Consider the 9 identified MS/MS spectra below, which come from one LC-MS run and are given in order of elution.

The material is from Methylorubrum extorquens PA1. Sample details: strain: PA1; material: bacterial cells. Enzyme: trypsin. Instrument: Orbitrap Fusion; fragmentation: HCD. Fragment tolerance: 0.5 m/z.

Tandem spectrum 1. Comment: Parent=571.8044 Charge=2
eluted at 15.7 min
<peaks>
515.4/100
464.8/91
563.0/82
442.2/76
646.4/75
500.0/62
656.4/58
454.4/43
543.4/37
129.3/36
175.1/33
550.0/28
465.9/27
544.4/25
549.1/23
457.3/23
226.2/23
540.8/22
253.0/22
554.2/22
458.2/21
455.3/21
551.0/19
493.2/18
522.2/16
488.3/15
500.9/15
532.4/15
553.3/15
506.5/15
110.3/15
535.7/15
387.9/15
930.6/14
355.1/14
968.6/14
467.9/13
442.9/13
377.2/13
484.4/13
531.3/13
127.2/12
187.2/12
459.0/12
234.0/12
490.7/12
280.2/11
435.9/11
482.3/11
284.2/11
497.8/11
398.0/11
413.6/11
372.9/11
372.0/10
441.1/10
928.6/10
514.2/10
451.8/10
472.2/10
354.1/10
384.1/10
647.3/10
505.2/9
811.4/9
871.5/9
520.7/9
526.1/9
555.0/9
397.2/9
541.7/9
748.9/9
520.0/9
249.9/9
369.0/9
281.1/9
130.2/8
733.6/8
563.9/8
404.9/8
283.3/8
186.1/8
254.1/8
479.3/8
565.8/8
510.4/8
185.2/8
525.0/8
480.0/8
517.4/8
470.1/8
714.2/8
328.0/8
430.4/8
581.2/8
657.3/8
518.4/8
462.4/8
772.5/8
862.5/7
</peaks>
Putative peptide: ITGPKPMQDR, secure, 98%
Elemental formula: C48H83N15O15S
Cleavages seen: 6 of 9
Stretches of unproven order: P4-K5, M7-D9
Peak assignments:
- y1, 175.1
- a2, 187.2
- y8^2, 464.8
- b5-H2O, 479.3
- y9^2, 515.4
- y4, 549.1
- prec-H2O^2, 563.0
- y5, 646.4
- y5 13C, 647.3
- y7, 871.5
- y8, 928.6

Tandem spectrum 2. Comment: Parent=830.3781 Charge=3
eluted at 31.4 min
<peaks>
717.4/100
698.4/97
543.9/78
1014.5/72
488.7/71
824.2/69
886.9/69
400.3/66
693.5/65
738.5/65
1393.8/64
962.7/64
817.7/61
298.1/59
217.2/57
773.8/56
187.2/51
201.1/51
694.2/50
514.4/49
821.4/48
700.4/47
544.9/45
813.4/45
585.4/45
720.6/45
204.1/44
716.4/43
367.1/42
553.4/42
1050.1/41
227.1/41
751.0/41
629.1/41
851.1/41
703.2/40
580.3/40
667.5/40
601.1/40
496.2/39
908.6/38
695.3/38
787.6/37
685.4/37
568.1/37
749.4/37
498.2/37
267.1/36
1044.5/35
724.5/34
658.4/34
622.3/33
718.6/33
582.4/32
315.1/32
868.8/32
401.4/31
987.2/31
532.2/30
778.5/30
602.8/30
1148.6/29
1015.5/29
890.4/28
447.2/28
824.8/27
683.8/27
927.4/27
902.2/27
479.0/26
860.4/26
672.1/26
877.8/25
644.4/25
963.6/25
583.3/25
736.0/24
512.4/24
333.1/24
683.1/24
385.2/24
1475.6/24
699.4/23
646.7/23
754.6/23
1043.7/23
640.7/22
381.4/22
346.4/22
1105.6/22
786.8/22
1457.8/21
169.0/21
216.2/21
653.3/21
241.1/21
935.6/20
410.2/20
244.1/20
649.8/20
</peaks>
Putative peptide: FRENGSAGASQVEAAPEAPASEENA, secure, 99%
Elemental formula: C102H157N31O42
Cleavages seen: 14 of 24
Stretches of unproven order: F1-E3, N4-S6, A7-G8, S10-Q11, E17-A18, A20-E22, N24-A25
Peak assignments:
- y2, 204.1
- b3^2, 217.2
- y3, 333.1
- b6^2, 346.4
- b8^2, 410.2
- b11^2, 553.4
- b12^2, 602.8
- b13^2, 667.5
- b14^2, 703.2
- y7, 717.4
- b15^2, 738.5
- b16^2, 786.8
- b18^2, 886.9
- b9, 890.4
- b19^2, 935.6
- y10, 1014.5
- y10 13C, 1015.5
- b11, 1105.6
- b15, 1475.6

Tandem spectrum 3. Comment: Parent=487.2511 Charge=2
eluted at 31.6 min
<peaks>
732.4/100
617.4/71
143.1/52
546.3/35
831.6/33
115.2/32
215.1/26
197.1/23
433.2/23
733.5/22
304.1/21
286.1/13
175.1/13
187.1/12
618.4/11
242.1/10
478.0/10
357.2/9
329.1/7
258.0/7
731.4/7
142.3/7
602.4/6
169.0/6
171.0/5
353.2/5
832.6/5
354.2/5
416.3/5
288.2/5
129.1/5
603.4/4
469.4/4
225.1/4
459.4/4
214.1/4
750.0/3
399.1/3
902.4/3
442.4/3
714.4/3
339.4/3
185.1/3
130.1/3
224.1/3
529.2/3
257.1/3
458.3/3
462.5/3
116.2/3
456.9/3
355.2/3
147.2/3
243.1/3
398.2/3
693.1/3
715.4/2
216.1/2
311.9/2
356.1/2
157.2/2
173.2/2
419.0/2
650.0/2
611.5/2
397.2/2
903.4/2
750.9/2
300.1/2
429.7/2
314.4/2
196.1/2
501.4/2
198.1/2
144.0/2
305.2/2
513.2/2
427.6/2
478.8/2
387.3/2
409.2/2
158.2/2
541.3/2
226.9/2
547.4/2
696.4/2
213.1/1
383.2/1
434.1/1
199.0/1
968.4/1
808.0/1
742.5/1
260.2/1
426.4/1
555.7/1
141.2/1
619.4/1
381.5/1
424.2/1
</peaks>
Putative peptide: AAVDALEER, secure, 99%
Elemental formula: C40H68N12O16
Cleavages seen: 8 of 8
Stretches of unproven order: none
Peak assignments:
- a2, 115.2
- b2, 143.1
- y1-H2O, 157.2
- y1, 175.1
- a3, 214.1
- b3-H2O, 224.1
- b3, 242.1
- y2-H2O, 286.1
- y2, 304.1
- a4, 329.1
- b4, 357.2
- y3, 433.2
- y3 13C, 434.1
- prec-H2O^2, 478.0
- y4, 546.3
- y4 13C, 547.4
- y5, 617.4
- y5 13C, 618.4
- y6-H2O, 714.4
- y6, 732.4
- y6 13C, 733.5
- y7, 831.6
- y7 13C, 832.6
- y8, 902.4
- y8 13C, 903.4

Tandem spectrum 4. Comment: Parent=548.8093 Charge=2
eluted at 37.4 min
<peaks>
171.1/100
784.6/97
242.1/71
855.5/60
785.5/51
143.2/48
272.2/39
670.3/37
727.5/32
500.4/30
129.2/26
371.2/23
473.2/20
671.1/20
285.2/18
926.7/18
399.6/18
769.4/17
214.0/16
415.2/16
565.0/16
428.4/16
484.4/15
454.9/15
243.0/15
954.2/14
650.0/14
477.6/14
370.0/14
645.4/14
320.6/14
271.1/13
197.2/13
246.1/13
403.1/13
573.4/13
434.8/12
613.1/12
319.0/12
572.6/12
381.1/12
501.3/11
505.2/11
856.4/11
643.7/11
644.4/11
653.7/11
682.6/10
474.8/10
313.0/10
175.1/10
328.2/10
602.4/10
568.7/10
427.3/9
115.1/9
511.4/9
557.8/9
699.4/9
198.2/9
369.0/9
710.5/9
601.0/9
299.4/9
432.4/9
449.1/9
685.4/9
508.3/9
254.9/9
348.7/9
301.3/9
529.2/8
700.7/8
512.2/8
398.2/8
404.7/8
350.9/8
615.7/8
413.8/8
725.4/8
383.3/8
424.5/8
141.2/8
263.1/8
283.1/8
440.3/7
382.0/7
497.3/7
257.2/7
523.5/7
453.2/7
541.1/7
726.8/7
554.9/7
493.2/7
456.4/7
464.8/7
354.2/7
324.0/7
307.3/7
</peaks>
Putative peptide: VAAAGGGIEVPR, secure, 99%
Elemental formula: C47H81N15O15
Cleavages seen: 10 of 11
Stretches of unproven order: V1-A2
Peak assignments:
- a2, 143.2
- b2, 171.1
- y1, 175.1
- b3, 242.1
- y2, 272.2
- a4, 285.2
- y3-NH3, 354.2
- y3, 371.2
- b6, 427.3
- y9^2, 428.4
- b7, 484.4
- y4, 500.4
- y4 13C, 501.3
- y6, 670.3
- y7, 727.5
- y8, 784.6
- y8 13C, 785.5
- y9, 855.5
- y9 13C, 856.4
- y10, 926.7

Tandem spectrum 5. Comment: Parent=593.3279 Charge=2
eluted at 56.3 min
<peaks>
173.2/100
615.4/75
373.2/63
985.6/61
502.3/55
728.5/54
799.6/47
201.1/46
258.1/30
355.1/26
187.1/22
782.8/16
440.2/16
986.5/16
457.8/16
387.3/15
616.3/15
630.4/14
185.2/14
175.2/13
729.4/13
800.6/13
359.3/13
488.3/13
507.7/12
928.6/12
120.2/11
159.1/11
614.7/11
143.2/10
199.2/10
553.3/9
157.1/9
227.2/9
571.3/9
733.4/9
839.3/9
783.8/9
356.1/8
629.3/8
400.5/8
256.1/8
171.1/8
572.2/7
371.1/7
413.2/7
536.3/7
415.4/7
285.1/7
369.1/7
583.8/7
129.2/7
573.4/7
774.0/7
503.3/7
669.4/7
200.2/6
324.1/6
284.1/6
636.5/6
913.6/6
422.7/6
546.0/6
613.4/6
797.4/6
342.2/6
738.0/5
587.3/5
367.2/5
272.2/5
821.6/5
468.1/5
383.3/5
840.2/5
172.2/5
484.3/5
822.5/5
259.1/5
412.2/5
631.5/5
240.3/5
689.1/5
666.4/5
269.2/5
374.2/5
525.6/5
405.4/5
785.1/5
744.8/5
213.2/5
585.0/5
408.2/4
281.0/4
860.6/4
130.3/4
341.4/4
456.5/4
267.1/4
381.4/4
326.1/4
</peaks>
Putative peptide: SLGEALLEPTR, secure, 99%
Elemental formula: C51H88N14O18
Cleavages seen: 8 of 10
Stretches of unproven order: S1-L2, P9-T10
Peak assignments:
- y1-H2O, 157.1
- a2, 173.2
- y1, 175.2
- b2, 201.1
- b3-H2O, 240.3
- b3, 258.1
- a4, 359.3
- b4-H2O, 369.1
- y3, 373.2
- y3 13C, 374.2
- b4, 387.3
- y7^2, 400.5
- b5-H2O, 440.2
- y4, 502.3
- y4 13C, 503.3
- b6-H2O, 553.3
- b6, 571.3
- y5, 615.4
- y5 13C, 616.3
- b7-H2O, 666.4
- y6, 728.5
- y6 13C, 729.4
- y7, 799.6
- y7 13C, 800.6
- y8, 928.6
- y9, 985.6
- y9 13C, 986.5

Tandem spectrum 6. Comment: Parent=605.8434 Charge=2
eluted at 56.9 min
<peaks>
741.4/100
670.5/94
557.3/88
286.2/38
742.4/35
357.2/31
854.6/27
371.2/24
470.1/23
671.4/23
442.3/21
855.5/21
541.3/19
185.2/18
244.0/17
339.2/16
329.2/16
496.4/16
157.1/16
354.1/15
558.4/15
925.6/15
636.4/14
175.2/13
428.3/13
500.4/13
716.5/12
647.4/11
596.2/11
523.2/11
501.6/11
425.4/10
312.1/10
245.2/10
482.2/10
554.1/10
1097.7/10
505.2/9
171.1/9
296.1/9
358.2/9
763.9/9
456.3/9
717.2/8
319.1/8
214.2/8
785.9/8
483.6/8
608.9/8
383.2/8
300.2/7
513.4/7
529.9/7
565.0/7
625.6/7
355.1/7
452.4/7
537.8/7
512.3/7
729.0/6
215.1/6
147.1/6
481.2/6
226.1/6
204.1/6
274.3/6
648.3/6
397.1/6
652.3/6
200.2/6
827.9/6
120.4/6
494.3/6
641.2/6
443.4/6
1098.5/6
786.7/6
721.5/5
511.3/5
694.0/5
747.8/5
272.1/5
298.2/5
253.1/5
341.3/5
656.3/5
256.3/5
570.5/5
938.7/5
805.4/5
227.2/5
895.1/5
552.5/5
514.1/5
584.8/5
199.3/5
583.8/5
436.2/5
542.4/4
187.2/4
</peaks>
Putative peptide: LGDALAIGEPVR, secure, 99%
Elemental formula: C53H91N15O17
Cleavages seen: 10 of 11
Stretches of unproven order: E9-P10
Peak assignments:
- y1-H2O, 157.1
- b2, 171.1
- y1, 175.2
- y2-H2O, 256.3
- y2, 274.3
- b3, 286.2
- a4, 329.2
- b4-H2O, 339.2
- b4, 357.2
- b4 13C, 358.2
- y3 or y7^2, 371.2
- a5, 442.3
- b5-H2O, 452.4
- y4, 500.4
- a6, 513.4
- b6-H2O, 523.2
- b6, 541.3
- b6 13C, 542.4
- y5, 557.3
- y5 13C, 558.4
- b7-H2O, 636.4
- y6-H2O, 652.3
- y6, 670.5
- y6 13C, 671.4
- y7, 741.4
- y7 13C, 742.4
- y8, 854.6
- y9, 925.6
- y11, 1097.7

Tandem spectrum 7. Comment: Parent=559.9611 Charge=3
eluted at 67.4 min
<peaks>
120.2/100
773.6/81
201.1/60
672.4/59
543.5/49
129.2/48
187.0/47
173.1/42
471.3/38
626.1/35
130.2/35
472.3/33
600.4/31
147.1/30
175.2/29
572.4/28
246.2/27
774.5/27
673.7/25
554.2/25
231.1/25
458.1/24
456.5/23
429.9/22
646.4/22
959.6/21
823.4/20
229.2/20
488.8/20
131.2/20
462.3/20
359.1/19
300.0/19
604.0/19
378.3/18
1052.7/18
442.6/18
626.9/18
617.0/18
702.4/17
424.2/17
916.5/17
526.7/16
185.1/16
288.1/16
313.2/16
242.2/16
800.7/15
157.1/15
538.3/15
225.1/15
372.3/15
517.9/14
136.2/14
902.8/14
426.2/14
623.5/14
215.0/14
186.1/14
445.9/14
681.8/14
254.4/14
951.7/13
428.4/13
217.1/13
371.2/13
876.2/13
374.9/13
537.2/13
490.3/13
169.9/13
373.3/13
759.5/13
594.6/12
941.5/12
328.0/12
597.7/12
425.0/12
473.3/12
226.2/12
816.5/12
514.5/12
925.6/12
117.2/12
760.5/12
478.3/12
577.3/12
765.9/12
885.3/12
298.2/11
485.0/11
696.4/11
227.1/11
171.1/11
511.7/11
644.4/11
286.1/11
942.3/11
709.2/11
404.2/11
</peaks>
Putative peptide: LQGEGSFGETEALLVK, secure, 99%
Elemental formula: C74H120N18O26
Cleavages seen: 10 of 15
Stretches of unproven order: L1-Q2, G3-E4, G5-S6, G8-E9
Peak assignments:
- immonium F, 120.2
- y1-H2O, 129.2
- y1, 147.1
- b2, 242.2
- y2, 246.2
- b4, 428.4
- y5, 543.5
- b6, 572.4
- b12^2, 604.0
- y12^2, 626.1
- y6, 672.4
- y7, 773.6
- y7 13C, 774.5
- y9, 959.6

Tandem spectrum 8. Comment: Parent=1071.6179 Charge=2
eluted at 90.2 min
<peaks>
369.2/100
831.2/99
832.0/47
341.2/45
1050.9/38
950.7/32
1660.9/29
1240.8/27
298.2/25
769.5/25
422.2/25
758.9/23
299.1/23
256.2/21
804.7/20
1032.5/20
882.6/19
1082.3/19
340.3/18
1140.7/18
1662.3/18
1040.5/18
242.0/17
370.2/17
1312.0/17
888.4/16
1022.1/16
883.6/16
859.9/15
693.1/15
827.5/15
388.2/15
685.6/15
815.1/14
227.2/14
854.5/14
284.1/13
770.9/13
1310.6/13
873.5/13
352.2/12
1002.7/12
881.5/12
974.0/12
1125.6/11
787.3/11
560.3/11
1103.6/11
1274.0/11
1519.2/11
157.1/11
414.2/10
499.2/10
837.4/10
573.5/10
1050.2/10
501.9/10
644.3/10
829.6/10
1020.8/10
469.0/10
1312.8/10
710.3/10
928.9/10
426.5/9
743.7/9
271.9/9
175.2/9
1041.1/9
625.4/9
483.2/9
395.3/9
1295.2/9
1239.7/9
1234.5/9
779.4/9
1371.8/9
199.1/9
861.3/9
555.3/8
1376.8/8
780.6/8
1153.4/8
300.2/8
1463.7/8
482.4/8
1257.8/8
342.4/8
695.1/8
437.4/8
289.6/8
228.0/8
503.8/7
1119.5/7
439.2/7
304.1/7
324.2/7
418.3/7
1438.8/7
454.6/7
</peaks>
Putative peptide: ILAAIPGPVAVEEIPIAQGAGR, probable, 90%
Elemental formula: C97H164N26O28
Cleavages seen: 10 of 21
Stretches of unproven order: P6-V9, P15-G21
Peak assignments:
- y1-H2O, 157.1
- y1, 175.2
- a2, 199.1
- b2, 227.2
- b3, 298.2
- a4, 341.2
- b4, 369.2
- b4 13C, 370.2
- a5, 454.6
- b5, 482.4
- y8, 769.5
- y17^2, 831.2
- y9, 882.6
- b11, 1002.7
- y11, 1140.7
- y12, 1239.7
- y13, 1310.6
- y17, 1660.9

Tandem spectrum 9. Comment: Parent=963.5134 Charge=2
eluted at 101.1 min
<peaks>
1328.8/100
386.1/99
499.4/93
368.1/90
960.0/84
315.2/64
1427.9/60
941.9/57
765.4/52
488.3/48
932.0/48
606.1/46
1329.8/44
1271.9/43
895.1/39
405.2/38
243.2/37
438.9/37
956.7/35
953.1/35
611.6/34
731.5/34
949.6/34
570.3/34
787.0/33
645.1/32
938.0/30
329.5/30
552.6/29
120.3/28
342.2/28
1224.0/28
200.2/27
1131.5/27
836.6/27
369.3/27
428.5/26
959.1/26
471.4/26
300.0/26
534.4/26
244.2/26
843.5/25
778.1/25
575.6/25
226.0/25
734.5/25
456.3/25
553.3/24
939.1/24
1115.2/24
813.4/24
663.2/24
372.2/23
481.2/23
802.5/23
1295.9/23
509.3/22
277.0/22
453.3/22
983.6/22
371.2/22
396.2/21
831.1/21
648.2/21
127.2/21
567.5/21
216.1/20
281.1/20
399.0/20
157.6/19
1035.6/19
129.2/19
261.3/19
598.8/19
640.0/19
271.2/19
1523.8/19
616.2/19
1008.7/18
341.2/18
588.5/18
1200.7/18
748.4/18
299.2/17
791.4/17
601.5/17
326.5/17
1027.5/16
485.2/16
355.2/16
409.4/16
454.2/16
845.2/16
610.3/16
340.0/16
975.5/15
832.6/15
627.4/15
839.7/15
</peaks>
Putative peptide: AAGADIVGAEDLLEIVQGGK, secure, 99%
Elemental formula: C83H140N22O30
Cleavages seen: 12 of 19
Stretches of unproven order: A1-G3, E10-D11, L13-E14, V16-Q17, G18-K20
Peak assignments:
- y1-H2O, 129.2
- b3, 200.2
- y3-H2O or a4, 243.2
- y3, 261.3
- b4, 271.2
- b5-H2O, 368.1
- b5-H2O 13C, 369.3
- y4-H2O, 371.2
- y4-NH3, 372.2
- b5, 386.1
- a6 or y5-NH3, 471.4
- b6-H2O, 481.2
- y5, 488.3
- b6, 499.4
- y6, 601.5
- y8, 843.5
- y9, 956.7
- y11, 1200.7
- y12, 1271.9
- y13, 1328.8
- y13 13C, 1329.8
- y14, 1427.9